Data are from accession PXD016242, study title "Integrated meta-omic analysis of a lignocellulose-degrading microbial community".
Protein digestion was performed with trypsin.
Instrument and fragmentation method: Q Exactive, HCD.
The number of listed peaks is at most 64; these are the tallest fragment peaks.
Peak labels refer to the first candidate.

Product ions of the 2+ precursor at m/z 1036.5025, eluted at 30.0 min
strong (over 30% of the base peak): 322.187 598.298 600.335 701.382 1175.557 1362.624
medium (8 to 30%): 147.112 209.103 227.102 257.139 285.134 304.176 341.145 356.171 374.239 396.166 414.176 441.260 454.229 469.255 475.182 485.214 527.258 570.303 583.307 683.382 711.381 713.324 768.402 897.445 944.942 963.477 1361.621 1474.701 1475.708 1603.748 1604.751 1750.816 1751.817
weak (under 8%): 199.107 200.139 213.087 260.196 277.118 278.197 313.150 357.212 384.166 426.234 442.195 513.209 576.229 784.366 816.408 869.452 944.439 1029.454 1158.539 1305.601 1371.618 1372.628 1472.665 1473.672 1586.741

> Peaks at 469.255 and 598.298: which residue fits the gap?
gap=129.043; residue=glutamate (E); residue mass=129.043

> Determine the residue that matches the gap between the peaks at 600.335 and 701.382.
Gap of 101.047 observed, consistent with residue mass 101.048 for threonine (T).

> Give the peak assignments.
147.11 = y1 +K | 260.20 = y2 +I | 374.24 = y3 +N | 600.34 = y5 +PE | 701.38 = y6 +T | 816.41 = y7 +D | 963.48 = y8 +F | 1175.56 = y10 +PD | 1361.62 = y12 +GE | 1474.70 = y13 +I | 1603.75 = y14 +E | 1750.82 = y15 +F | 944.44 = y16++ +H | 322.19 = b3 +IAH | 469.26 = b4 +F | 598.30 = b5 +E | 711.38 = b6 +I | 768.40 = b7 +G | 897.45 = b8 +E | 1371.62 = b12 | 1472.67 = b13 +T | 357.21 = y3-NH3 | 583.31 = y5-NH3 | 1158.54 = y10-NH3 | 304.18 = b3-H2O | 441.26 = a4 | 570.30 = a5 | 683.38 = a6 | 869.45 = a8 | 199.11 = internal-TP | 209.10 = internal-AH | 213.09 = internal-PD | 227.10 = internal-EP | 257.14 = internal-HF-CO | 277.12 = internal-FE | 285.13 = internal-HF | 341.15 = internal-PEN | 356.17 = internal-AHF | 396.17 = internal-HFE-H2O | 414.18 = internal-HFE | 442.20 = internal-TPEN | 454.23 = internal-PENI | 475.18 = internal-PDFD | 485.21 = internal-AHFE | 527.26 = internal-HFEI | 576.23 = internal-PDFDT | 944.94 = y16++ isotope | 1362.62 = y12 isotope | 1372.63 = b12 isotope | 1473.67 = b13 isotope | 1475.71 = y13 isotope | 1604.75 = y14 isotope | 1751.82 = y15 isotope

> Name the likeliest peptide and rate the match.
IAHFEIGEPDFDTPENIK
Match confidence: 99%
Also possible: n/a

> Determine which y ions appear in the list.
y1, y2, y3, y5, y6, y7, y8, y10, y12, y13, y14, y15 and y16.

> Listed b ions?
b3, b4, b5, b6, b7, b8, b12 and b13.

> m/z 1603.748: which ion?
What appears at m/z 1603.748 is y14, namely the last 14 residues (EIGEPDFDTPENIK), charge 1+.